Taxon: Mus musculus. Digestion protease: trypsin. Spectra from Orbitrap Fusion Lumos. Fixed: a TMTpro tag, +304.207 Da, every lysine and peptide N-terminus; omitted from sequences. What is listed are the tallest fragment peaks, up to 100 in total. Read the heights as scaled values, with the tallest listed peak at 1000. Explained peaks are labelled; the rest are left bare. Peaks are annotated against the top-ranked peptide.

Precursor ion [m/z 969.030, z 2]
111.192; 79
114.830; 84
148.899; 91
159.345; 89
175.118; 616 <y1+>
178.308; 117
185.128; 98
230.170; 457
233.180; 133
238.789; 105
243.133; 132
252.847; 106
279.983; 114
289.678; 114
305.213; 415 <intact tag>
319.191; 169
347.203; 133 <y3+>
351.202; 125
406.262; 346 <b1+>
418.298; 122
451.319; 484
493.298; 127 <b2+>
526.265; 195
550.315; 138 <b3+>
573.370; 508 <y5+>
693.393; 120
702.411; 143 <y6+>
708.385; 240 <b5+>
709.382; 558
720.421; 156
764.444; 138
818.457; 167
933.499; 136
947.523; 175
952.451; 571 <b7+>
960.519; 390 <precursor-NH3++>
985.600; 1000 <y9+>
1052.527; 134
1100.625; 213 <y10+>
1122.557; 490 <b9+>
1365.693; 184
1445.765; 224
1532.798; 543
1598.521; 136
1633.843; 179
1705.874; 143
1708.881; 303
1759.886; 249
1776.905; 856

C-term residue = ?
Arginine (R)

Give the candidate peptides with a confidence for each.
TSGSAEDVALEILATR
Probability: 99%
Runners-up: nothing close

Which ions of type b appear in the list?
b1, b2, b3, b5, b7 and b9.